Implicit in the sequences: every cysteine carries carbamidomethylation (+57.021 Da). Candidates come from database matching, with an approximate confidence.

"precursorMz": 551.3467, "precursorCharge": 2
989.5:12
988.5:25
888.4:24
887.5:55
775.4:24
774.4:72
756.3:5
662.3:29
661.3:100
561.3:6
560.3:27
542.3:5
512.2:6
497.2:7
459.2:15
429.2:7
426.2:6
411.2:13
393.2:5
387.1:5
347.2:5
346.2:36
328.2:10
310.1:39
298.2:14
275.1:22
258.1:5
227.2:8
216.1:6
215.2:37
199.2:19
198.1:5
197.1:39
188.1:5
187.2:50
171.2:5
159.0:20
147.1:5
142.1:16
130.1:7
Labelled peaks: 147.1 [y1], 275.1 [y3], 346.2 [y4], 459.2 [y5], 560.3 [y6], 661.3 [y7], 774.4 [y8], 887.5 [y9], 988.5 [y10], 215.2 [b2], 328.2 [b3], 130.1 [y1-NH3], 258.1 [y3-NH3], 197.1 [b2-H2O], 310.1 [b3-H2O], 187.2 [a2], 561.3 [y6+i], 662.3 [y7+i], 775.4 [y8+i], 888.4 [y9+i], 989.5 [y10+i]
Ranked matches:
* ITLITTIAGAK - 0.99
Mods: none; Elemental formula: C50H92N12O15; Theoretical neutral mass: 1100.6805 Da; Error: -1.5 ppm; Explained intensity: 80%; Taxon: Trichodesmium erythraeum; Measured neutral mass: 1100.679 Da; Order not fixed by the main ion series: G9-A10

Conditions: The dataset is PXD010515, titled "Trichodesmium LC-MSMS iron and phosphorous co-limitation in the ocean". Biological source: Trichodesmium erythraeum IMS101. Sample conditions: strain: IMS101. Protease for the digest: trypsin. The instrument was Orbitrap Fusion. MS2 resolution: low (0.5 m/z tolerance).